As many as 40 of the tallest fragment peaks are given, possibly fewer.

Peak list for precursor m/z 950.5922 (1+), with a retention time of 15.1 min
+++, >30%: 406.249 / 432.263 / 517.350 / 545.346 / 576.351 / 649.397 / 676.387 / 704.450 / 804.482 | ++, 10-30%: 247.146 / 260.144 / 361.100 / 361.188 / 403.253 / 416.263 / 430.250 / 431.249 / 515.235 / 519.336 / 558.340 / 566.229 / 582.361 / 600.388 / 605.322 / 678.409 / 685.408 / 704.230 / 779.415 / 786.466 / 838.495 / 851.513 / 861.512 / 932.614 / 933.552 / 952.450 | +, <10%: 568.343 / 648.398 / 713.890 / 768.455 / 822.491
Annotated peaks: 247.146 -> b2, 260.144 -> internal-MK, 406.249 -> y3, 430.250 -> internal-KGIM, 432.263 -> b4, 517.350 -> a5, 519.336 -> y4, 545.346 -> b5, 576.351 -> y5, 648.398 -> a6, 676.387 -> b6, 704.450 -> y6, 786.466 -> b7-H2O, 804.482 -> b7, 851.513 -> y7, 933.552 -> parent-NH3
Interpretation: VFKGIMKK
Estimated confidence: confident, 99%
Alternative assignments: -
Modified residues: none; Monoisotopic mass: 949.5783 Da; Precursor mass error: +7.0 ppm; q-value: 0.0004; Protein match: ATP-dependent RNA helicase DDX54 (DDX54, Q8TDD1); Taxon: Homo sapiens; Precursor neutral mass: 949.585 Da; Residues the ladder does not order: none

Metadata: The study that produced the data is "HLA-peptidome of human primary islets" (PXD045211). Sample source (organism): Homo sapiens. Sample details: material: pancreatic islets; clinical group: non-diabetic donor; treatment: none (untreated); extract: HLA class I-bound peptides (W6/32 immunoprecipitation). Digestion protocol: none (no protease). MS/MS acquired on timsTOF SCP.